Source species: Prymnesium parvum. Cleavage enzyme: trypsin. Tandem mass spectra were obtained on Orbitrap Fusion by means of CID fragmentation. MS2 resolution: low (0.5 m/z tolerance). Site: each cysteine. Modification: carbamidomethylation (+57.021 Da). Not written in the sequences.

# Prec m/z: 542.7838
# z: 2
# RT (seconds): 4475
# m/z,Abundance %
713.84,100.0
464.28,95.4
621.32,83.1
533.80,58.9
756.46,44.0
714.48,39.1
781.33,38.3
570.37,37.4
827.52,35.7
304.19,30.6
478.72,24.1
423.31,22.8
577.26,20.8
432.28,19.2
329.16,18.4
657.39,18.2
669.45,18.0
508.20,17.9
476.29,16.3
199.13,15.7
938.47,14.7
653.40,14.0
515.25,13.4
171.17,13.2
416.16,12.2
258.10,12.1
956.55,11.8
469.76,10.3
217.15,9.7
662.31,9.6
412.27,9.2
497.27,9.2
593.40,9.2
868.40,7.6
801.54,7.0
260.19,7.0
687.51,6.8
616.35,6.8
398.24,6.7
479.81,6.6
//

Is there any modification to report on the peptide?
Negative.

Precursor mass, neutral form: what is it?
1083.553 Da; that is (m/z − 1.00728) times 2.

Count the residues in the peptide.
The peptide is 10 residues long.

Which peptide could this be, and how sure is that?
- GAEASVFYLK, probability 0.99

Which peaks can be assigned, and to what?
m/z 258.10: b3
m/z 260.19: y2
m/z 329.16: b4
m/z 398.24: b5-H2O
m/z 416.16: b5
m/z 423.31: y3
m/z 478.72: y8^2
m/z 497.27: b6-H2O
m/z 515.25: b6
m/z 533.80: precursor-H2O^2
m/z 570.37: y4
m/z 662.31: b7
m/z 669.45: y5
m/z 756.46: y6
m/z 827.52: y7
m/z 938.47: b9
m/z 956.55: y8